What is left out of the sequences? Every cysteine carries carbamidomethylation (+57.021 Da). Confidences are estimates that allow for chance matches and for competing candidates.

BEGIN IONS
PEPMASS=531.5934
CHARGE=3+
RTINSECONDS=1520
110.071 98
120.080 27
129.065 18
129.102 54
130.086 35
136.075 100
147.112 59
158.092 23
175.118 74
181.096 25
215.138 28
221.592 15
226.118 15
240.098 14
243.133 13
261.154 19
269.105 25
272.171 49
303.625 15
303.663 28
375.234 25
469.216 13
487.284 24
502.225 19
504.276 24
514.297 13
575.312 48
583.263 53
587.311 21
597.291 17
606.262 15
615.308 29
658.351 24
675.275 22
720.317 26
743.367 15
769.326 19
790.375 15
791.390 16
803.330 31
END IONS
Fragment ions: 175.12 [y1 +R] | 375.23 [y3 +VT] | 504.28 [y4 +E] | 575.31 [y5 +A] | 502.23 [b4] | 615.31 [b5 +L] | 743.37 [b6 +Q] | 158.09 [y1-NH3] | 658.35 [y6-CH4SO] | 597.29 [b5-H2O] | 587.31 [a5]
Best hit: ERESLQQM(ox)AEVTR [99%]
Elemental formula: C63H109N21O25S | Monoisotopic mass: 1591.7624 Da | Mass error: -2.5 ppm | Backbone bonds with an ion: 7 of 12 | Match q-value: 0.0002 | Protein match: Glucosidase 2 subunit beta (PRKCSH, P14314) | Precursor neutral mass: 1591.758 Da | Residues whose order the peaks leave open: E1-S4, Q7-M8, V11-T12

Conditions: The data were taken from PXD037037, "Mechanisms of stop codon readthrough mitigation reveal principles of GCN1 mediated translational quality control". Species in the dataset: Caenorhabditis elegans and Homo sapiens. Proteins were subjected to digestion with trypsin. Run on Q Exactive HF, fragmented with HCD.